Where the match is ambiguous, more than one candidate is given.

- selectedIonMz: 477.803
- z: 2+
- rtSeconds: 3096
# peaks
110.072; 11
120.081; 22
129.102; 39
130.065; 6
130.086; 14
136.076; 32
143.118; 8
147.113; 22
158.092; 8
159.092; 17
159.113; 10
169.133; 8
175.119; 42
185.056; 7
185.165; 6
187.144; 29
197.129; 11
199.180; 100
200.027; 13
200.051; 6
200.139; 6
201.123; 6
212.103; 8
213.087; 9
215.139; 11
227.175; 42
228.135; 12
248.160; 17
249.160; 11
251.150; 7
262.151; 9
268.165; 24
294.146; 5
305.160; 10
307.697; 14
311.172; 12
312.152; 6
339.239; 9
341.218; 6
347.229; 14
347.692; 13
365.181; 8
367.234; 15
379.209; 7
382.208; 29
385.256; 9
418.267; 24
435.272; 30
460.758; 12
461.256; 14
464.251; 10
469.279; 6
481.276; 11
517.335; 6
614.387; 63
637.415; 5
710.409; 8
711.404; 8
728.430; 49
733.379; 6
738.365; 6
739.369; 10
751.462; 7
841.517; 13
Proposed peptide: ILNPVAVTK (0.99)
Chemical formula: C44H79N11O12; Cleavages seen: 8 of 8; Taxon: Tenebrio molitor; Residues whose order the peaks leave open: none
Explained peaks: 147.11 -> y(1); 248.16 -> y(2); 347.23 -> y(3); 418.27 -> y(4); 517.34 -> y(5); 614.39 -> y(6); 307.70 -> y(6)^2; 728.43 -> y(7); 841.52 -> y(8); 227.18 -> b(2); 341.22 -> b(3); 129.10 -> y(1)-H2O; 130.09 -> y(1)-NH3; 201.12 -> y(4)-NH3^2; 711.40 -> y(7)-NH3; 199.18 -> a(2); 169.13 -> PV-CO internal; 197.13 -> PV internal; 200.14 -> LN-CO internal; 212.10 -> NP internal; 228.14 -> LN internal; 268.17 -> PVA internal; 311.17 -> NPV internal; 367.23 -> PVAV internal; 382.21 -> NPVA internal

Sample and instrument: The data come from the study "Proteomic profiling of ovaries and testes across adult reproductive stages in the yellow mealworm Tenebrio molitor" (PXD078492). Derived from Tenebrio molitor. Conditions of this sample: material: ovary; time: 1 days post-eclosion. Enzyme used for proteolysis: trypsin. The spectra come from Q Exactive HF, and fragmentation was by HCD.